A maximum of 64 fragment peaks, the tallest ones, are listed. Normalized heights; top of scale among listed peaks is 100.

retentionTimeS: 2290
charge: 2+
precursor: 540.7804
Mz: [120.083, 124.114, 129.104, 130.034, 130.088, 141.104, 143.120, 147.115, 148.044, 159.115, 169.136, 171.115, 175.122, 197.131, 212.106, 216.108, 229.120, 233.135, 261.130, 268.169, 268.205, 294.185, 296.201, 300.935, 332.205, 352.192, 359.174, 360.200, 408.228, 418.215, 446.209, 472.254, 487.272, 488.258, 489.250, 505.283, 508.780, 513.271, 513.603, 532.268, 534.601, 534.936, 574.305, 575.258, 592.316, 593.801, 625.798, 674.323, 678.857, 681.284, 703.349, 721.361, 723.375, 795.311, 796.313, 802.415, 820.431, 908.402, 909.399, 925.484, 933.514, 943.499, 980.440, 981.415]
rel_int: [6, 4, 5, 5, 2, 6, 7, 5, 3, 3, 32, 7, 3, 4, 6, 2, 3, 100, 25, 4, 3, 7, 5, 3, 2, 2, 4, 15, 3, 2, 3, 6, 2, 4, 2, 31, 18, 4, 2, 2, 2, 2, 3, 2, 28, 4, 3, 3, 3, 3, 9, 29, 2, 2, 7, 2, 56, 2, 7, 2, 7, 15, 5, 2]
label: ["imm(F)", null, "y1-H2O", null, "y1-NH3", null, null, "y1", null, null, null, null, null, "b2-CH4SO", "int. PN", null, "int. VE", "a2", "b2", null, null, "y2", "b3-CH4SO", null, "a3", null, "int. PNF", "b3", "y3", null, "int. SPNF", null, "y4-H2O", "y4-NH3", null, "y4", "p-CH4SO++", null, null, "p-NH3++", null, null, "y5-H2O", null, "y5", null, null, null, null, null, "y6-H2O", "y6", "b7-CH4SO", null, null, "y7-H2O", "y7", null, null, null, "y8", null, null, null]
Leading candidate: M[Oxidation]IVESPNFK
Confidence: 99%
Runners-up: none found
Modifications: oxidation on M1
Molecular formula: C48H77N11O15S
Precursor mass error: +13.1 ppm
Explained intensity: 71%
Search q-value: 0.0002
Protein match: Polymer-forming cytoskeletal protein (RAK27_12920, A0AAW9JY52)
Location: 124-132
Species: Carnobacterium maltaromaticum

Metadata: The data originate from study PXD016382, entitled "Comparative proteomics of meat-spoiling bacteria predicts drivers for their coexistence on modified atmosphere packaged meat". Recorded for this sample: material: bacterial cells; medium: meat simulation medium; time: exponential growth phase. Protein cleavage by trypsin. Instrument and fragmentation method: Q Exactive HF-X, HCD.